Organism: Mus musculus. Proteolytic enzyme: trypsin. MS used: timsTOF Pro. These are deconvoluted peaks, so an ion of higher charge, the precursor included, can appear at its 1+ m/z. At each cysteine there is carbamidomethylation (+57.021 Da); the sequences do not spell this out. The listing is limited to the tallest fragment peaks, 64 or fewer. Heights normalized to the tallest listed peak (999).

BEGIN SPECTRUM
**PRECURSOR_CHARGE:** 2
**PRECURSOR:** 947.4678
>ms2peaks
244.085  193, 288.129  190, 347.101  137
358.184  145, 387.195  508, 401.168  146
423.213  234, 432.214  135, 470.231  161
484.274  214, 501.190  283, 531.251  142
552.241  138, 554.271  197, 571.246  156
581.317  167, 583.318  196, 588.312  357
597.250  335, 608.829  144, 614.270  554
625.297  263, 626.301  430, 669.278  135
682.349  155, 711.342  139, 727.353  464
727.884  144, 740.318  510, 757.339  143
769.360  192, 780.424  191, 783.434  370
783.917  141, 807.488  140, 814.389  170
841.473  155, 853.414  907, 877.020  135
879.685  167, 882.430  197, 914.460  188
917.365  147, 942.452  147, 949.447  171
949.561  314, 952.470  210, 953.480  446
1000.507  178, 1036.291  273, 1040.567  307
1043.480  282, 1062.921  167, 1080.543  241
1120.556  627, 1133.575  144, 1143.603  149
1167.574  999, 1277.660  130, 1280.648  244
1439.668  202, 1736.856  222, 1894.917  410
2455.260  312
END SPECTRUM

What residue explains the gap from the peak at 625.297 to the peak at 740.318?
It works out to 115.021, which fits aspartate (D) (residue mass 115.027).

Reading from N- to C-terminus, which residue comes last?
Lysine, i.e. K.

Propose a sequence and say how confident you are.
1. LDQEQLSQVLDAMFEK - secure, 99%

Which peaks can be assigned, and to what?
y3+	423.21
int(DQEQ)	501.19
y4+	554.27
b5-NH3+	597.25
b5+	614.27
y5+	625.30
b6+	727.35
y6+	740.32
b7+	814.39
y7+	853.41
b8+	942.45
y8+	952.47
y9+	1080.54
y10+	1167.57
y11+	1280.65

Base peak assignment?
The signal at m/z 1167.574 is annotated y10+: the last 10 residues (SQVLDAMFEK), charge 1+.

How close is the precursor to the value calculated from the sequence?
We calculate m/z 947.4668, so the error is +1.1 ppm.